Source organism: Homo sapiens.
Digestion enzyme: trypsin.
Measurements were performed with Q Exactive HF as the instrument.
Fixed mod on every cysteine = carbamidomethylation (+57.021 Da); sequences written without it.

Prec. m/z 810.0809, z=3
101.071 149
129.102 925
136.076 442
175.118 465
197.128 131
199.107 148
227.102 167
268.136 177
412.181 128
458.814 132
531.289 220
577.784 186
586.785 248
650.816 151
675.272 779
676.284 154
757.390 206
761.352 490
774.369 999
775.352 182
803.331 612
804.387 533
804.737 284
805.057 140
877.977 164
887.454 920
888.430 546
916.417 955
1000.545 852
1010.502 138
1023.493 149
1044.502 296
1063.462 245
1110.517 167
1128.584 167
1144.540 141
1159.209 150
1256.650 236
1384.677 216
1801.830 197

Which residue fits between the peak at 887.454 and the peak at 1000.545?
For a gap of 113.091, the match is leucine or isoleucine (L/I), with residue mass 113.084.

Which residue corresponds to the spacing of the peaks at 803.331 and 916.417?
The residue matching the gap of 113.086 is leucine or isoleucine (L/I), residue mass 113.084.

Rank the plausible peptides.
- (-17.03)-QRYEDQLKQQQLLNEENLR	high

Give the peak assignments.
175.12: y1; 531.29: y4; 774.37: y6; 887.45: y7; 1000.55: y8; 1128.58: y9; 1256.65: y10; 268.14: b2; 675.27: b5; 803.33: b6; 916.42: b7; 1044.50: b8; 586.79: b9 2+; 650.82: b10 2+; 577.78: b9-H2O 2+; 101.07: immonium Q; 136.08: immonium Y

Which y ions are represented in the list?
y1, y4, y6, y7, y8, y9 and y10.

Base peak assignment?
The peak at m/z 774.369 is assigned to y6, which represents the last 6 residues (NEENLR), charge 1+.